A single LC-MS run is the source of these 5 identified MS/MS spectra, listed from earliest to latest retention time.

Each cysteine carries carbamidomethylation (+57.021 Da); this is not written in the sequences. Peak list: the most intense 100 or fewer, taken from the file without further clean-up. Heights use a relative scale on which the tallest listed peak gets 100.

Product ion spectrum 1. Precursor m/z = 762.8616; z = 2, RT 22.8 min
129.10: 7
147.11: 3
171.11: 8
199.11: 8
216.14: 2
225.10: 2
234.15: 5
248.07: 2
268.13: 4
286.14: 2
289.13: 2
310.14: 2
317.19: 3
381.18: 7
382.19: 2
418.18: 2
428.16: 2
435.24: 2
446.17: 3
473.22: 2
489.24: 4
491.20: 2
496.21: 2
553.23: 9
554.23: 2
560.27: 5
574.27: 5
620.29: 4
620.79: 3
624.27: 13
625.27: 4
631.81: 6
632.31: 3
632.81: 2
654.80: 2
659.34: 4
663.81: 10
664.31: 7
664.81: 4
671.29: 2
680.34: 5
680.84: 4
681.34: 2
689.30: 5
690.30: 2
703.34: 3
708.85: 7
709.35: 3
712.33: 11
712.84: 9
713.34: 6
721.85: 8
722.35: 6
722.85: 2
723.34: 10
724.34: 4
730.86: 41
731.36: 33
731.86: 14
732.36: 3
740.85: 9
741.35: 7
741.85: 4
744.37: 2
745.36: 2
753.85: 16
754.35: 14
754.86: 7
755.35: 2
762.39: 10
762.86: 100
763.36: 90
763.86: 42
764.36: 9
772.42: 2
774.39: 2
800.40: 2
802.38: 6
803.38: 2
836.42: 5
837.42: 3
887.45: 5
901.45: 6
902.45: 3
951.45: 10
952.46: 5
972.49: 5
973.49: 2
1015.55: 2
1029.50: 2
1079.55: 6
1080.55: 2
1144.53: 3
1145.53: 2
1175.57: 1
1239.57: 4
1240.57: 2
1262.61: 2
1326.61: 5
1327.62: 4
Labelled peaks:
147.11: y1 +K
234.15: y2 +S
381.18: y3 +M(+15.99)
496.21: y4 +D
553.23: y5 +G
624.27: y6 +A
723.34: y7 +V
836.42: y8 +I
951.45: y9 +D
1079.55: y10 +K
1239.57: y11 +C
620.29: y11^2
1326.61: y12 +S
663.81: y12^2
712.33: y13^2 +P
199.11: b2 +TP
286.14: b3 +S
446.17: b4 +C
574.27: b5 +K
689.30: b6 +D
802.38: b7 +I
901.45: b8 +V
972.49: b9 +A
1029.50: b10 +G
1144.53: b11 +D
129.10: y1-H2O
216.14: y2-H2O
317.19: y3-CH4SO
489.24: y5-CH4SO
560.27: y6-CH4SO
659.34: y7-CH4SO
772.42: y8-CH4SO
887.45: y9-CH4SO
1015.55: y10-CH4SO
1262.61: y12-CH4SO
631.81: y12-CH4SO^2
654.80: y12-H2O^2
680.34: y13-CH4SO^2
703.34: y13-H2O^2
268.13: b3-H2O
428.16: b4-H2O
671.29: b6-H2O
171.11: a2
418.18: a4
774.39: a7
730.86: parent-CH4SO^2
753.85: parent-H2O^2
762.86: parent^2
248.07: internal SC
289.13: internal CK
473.22: internal PSCK
491.20: internal SCKD
382.19: y3 M+1
554.23: y5 M+1
620.79: y11^2 M+1
625.27: y6 M+1
632.31: y12-CH4SO^2 M+1
632.81: y12-CH4SO^2 M+2
664.31: y12^2 M+1
664.81: y12^2 M+2
680.84: y13-CH4SO^2 M+1
681.34: y13-CH4SO^2 M+2
690.30: b6 M+1
712.84: y13^2 M+1
713.34: y13^2 M+2
724.34: y7 M+1
731.36: parent-CH4SO^2 M+1
731.86: parent-CH4SO^2 M+2
754.35: parent-H2O^2 M+1
754.86: parent-H2O^2 M+2
763.36: parent^2 M+1
763.86: parent^2 M+2
764.36: parent^2 M+3
803.38: b7 M+1
837.42: y8 M+1
902.45: b8 M+1
952.46: y9 M+1
973.49: b9 M+1
1080.55: y10 M+1
1145.53: b11 M+1
1240.57: y11 M+1
1327.62: y12 M+1
Putative IDs: {"TPSCKDIVAGDM(+15.99)SK": "99%"}
Cleavages seen: 13 of 13 | Neutral mass: 1523.709 Da

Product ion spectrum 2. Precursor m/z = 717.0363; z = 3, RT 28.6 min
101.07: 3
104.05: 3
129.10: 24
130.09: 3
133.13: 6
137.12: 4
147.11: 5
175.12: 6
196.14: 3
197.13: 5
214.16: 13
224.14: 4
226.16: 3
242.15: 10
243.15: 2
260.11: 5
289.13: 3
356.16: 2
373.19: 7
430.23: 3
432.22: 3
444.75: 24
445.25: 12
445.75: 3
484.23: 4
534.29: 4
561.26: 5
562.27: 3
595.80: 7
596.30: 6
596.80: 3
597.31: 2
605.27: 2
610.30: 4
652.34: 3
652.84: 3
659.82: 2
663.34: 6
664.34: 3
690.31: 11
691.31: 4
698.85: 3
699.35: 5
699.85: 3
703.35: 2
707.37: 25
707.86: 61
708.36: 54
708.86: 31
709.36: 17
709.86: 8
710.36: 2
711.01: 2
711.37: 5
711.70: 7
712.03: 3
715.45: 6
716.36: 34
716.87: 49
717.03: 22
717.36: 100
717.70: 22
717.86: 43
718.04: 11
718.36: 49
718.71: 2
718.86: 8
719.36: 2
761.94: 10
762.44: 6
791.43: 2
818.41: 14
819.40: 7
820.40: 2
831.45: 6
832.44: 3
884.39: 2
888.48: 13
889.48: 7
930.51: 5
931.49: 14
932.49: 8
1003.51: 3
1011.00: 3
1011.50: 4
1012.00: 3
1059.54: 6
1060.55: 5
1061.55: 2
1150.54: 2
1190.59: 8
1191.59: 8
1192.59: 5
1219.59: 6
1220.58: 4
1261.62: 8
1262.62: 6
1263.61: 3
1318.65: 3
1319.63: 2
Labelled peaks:
147.11: y1 +K
534.29: y6
663.34: y7 +E
791.43: y8 +K
888.48: y9 +P
444.75: y9^2
1003.51: y10 +D
1219.59: y12 +SE
610.30: y12^2
1318.65: y13 +V
659.82: y13^2
1011.00: y19^2
289.13: b2 +KC
605.27: b5 +STQ
831.45: b7 +LL
930.51: b8 +V
1261.62: b11 +SED
129.10: y1-H2O
130.09: y1-NH3
707.37: y14-H2O^2
707.86: y14-NH3^2
711.37: parent-NH3^3
717.03: parent^3
226.16: internal PK
430.23: internal STQL
101.07: imm. Q
445.25: y9^2 M+1
445.75: y9^2 M+2
664.34: y7 M+1
708.36: y14-NH3^2 M+1
708.86: y14-NH3^2 M+2
709.36: y14-NH3^2 M+3
711.70: parent-NH3^3 M+1
712.03: parent-NH3^3 M+2
889.48: y9 M+1
1011.50: y19^2 M+1
1012.00: y19^2 M+2
1220.58: y12 M+1
1262.62: b11 M+1
1263.61: b11 M+2
Putative IDs: {"KCSTQLLVSEDPKEGGATTK": "99%"}
Cleavages seen: 11 of 19 | Neutral mass: 2148.087 Da
Apparently also in the isolation window: QLMQLKEEQER, charge 2, m/z 716.37; its peaks: y1 175.12, b2 242.15, b3 373.19, y3 432.22, y4 561.26, y5 690.31, y6 818.41, y7 931.49, y8 1059.54, y9 1190.59

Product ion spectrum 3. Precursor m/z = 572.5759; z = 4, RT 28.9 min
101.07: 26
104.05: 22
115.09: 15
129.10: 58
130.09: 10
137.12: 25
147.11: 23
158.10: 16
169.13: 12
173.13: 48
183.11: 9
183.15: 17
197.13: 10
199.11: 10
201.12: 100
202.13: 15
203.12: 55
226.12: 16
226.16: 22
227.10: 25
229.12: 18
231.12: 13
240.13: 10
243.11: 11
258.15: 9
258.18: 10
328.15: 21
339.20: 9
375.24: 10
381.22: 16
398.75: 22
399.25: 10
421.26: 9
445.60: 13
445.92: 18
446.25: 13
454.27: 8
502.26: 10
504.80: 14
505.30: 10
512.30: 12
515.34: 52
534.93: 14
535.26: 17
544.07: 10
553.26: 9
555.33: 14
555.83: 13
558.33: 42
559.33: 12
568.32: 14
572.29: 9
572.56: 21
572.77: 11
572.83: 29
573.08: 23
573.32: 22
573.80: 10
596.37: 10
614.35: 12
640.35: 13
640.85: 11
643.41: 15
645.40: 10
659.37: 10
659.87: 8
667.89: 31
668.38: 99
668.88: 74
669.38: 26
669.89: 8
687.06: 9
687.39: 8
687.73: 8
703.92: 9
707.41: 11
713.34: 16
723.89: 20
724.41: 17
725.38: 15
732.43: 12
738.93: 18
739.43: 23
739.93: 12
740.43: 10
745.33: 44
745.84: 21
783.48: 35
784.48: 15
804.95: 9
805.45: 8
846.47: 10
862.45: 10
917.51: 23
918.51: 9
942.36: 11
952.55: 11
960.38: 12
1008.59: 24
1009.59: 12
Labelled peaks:
147.11: y1 +K
558.33: y5
783.48: y7 +PK
1008.59: y9 +PQ
504.80: y9^2
555.33: y10^2 +T
668.38: y12^2 +PE
445.92: y12^3
687.06: y18^3
229.12: b2 +DI
614.35: b5 +KKE
952.55: b8 +PIQ
640.35: b11^2 +PET
129.10: y1-H2O
130.09: y1-NH3
258.15: y2-NH3
723.89: y13-NH3^2
339.20: b3-H2O
201.12: a2
568.32: parent-NH3^4
328.15: internal PET
553.26: internal PETPQ
101.07: imm. Q
202.13: a2 M+1
446.25: y12^3 M+1
505.30: y9^2 M+1
555.83: y10^2 M+1
559.33: y5 M+1
640.85: b11^2 M+1
668.88: y12^2 M+1
669.38: y12^2 M+2
687.39: y18^3 M+1
687.73: y18^3 M+2
784.48: y7 M+1
1009.59: y9 M+1
Putative IDs: {"DIKKEPIQPETPQPKPSVQK": "99%"}
Cleavages seen: 8 of 19 | Neutral mass: 2286.274 Da

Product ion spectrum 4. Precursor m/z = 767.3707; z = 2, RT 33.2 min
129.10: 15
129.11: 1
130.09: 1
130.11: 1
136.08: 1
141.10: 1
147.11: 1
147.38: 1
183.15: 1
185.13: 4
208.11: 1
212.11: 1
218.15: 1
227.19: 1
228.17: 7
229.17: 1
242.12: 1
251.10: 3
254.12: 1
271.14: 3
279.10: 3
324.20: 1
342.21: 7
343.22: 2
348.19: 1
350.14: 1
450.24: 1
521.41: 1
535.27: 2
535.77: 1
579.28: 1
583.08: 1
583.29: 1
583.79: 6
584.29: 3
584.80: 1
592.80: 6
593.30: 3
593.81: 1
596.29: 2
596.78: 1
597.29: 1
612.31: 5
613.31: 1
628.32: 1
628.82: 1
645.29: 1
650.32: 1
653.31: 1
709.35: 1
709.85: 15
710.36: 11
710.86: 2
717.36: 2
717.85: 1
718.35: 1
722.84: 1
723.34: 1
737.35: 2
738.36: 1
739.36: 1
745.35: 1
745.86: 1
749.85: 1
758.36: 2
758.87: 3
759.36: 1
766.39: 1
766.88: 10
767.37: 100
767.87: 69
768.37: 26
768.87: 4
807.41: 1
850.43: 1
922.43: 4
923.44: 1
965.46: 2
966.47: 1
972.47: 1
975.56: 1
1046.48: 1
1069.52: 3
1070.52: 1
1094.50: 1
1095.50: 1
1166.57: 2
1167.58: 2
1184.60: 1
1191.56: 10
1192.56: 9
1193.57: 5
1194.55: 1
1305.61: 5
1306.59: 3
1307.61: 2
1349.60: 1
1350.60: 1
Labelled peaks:
147.11: y1 +K
218.15: y2 +A
450.24: y4 +TM
579.28: y5 +E
650.32: y6 +A
737.35: y7 +S
850.43: y8 +L
965.46: y9 +D
1094.50: y10 +E
1191.56: y11 +P
596.29: y11^2
1305.61: y12 +N
653.31: y12^2
717.36: y13^2 +K
228.17: b2 +VK
342.21: b3 +N
1184.60: b11
592.80: b11^2
129.10: y1-H2O
130.09: y1-NH3
324.20: b3-H2O
1166.57: b11-H2O
583.79: b11-H2O^2
758.36: parent-NH3^2
212.11: internal NP
130.11: y1-H2O M+1
229.17: b2 M+1
343.22: b3 M+1
584.29: b11-H2O^2 M+1
584.80: b11-H2O^2 M+2
593.30: b11^2 M+1
596.78: y11^2 M+1
597.29: y11^2 M+2
717.85: y13^2 M+1
718.35: y13^2 M+2
738.36: y7 M+1
739.36: y7 M+2
758.87: parent-NH3^2 M+1
966.47: y9 M+1
1095.50: y10 M+1
1167.58: b11-H2O M+1
1192.56: y11 M+1
1193.57: y11 M+2
Putative IDs: {"VKNPEDLSAETMAK picked at isotope +1": "90%"}
Cleavages seen: 13 of 13 | Neutral mass: 1532.727 Da (M+1 peak)

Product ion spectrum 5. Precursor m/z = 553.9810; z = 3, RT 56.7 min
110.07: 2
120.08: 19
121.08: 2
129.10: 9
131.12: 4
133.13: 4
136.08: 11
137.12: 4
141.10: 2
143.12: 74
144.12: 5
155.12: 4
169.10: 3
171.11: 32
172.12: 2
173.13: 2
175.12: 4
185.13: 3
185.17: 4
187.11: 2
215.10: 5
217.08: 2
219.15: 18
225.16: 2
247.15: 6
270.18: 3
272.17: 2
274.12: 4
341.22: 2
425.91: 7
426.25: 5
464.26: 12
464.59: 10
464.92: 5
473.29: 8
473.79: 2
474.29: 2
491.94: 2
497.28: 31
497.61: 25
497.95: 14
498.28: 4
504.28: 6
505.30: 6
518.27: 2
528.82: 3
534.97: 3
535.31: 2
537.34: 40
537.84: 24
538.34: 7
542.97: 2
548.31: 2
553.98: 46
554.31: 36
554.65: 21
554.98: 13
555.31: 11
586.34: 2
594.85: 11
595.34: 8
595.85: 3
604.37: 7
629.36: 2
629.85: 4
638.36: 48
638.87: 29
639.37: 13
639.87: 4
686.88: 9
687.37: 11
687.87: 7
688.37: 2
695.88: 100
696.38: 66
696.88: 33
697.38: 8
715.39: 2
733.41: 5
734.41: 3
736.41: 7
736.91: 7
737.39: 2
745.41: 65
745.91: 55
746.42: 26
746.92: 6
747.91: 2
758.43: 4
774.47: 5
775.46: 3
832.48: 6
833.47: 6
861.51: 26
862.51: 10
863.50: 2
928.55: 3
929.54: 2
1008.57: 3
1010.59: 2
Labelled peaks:
175.12: y1 +R
272.17: y2 +P
775.46: y6
473.29: y8^2 +GI
537.34: y9^2 +K
594.85: y10^2 +D
638.36: y11^2 +S
695.88: y12^2 +D
464.26: y12^3
745.41: y13^2 +V
497.28: y13^3
534.97: y14^3 +L
171.11: b2 +GL
270.18: b3 +V
528.82: y9-NH3^2
586.34: y10-NH3^2
629.36: y11-H2O^2
629.85: y11-NH3^2
686.88: y12-H2O^2
687.37: y12-NH3^2
736.41: y13-H2O^2
143.12: a2
553.98: parent^3
187.11: internal VD-CO
215.10: internal VD
120.08: imm. F
121.08: imm. F M+1
144.12: a2 M+1
172.12: b2 M+1
464.59: y12^3 M+1
464.92: y12^3 M+2
473.79: y8^2 M+1
474.29: y8^2 M+2
497.61: y13^3 M+1
497.95: y13^3 M+2
498.28: y13^3 M+3
535.31: y14^3 M+1
537.84: y9^2 M+1
538.34: y9^2 M+2
554.31: parent^3 M+1
554.65: parent^3 M+2
554.98: parent^3 M+3
638.87: y11^2 M+1
639.37: y11^2 M+2
639.87: y11^2 M+3
687.87: y12-NH3^2 M+1
688.37: y12-NH3^2 M+2
696.38: y12^2 M+1
696.88: y12^2 M+2
697.38: y12^2 M+3
736.91: y13-H2O^2 M+1
745.91: y13^2 M+1
746.42: y13^2 M+2
746.92: y13^2 M+3
Putative IDs: {"GLVDSDKGISLRFPR": "99%"}
Cleavages seen: 10 of 14 | Neutral mass: 1658.921 Da

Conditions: The sample is from Homo sapiens. Digest: trypsin. Which fragmentation method? HCD.